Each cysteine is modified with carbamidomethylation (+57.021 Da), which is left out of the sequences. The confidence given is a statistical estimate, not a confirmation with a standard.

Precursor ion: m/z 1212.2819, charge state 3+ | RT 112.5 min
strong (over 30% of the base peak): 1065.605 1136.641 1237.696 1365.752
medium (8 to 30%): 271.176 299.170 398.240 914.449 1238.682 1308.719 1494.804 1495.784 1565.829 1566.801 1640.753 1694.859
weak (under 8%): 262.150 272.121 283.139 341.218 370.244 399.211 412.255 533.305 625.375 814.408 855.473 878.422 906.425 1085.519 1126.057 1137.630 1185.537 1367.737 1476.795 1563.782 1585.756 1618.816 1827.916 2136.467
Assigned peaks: y(9) (1065.605); y(13) (1365.752); y(11) (1237.696); y(10) (1136.641); y(14) (1494.804); b(4) (299.170); y(16) (1694.859); y(12) (1308.719); b(5) (398.240); y(15) (1565.829); a(4) (271.176); y(9)^2 (533.305); y(5) (625.375); y(3) (399.211); a(5) (370.244); y(30)^2 (1618.816); int(AGVL) (341.218); y(2) (262.150); y(7) (855.473); y(14)-18 (1476.795); b(22)-18^2 (1126.057); b(17)^2 (878.422)
Sequence: VAAGVLCELAQDKEAAEAIEAEGATAPLTELLHSR as its M+1 isotope
Conf.: medium
Close rivals: VAAGVLCELAQ(deam)DKEAAEAIEAEGATAPLTELLHSR - very low
Source protein: Catenin beta-1 (CTNNB1, P35222); Protein positions: 613-647; Organism: Homo sapiens; Precursor neutral mass: 3633.824 Da (M+1 peak)

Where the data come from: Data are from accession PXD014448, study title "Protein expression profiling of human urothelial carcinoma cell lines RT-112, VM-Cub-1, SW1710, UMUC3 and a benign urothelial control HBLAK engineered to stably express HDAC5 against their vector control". Species of origin: Homo sapiens. Sample conditions: strain: VM-CUB-1; material: cultured cells; genotype: empty vector control; health: urothelial carcinoma; medium: DMEM GlutaMAX with 10% fetal calf serum. Protein cleavage by trypsin. The instrument in this experiment was Q Exactive; ions were fragmented by HCD.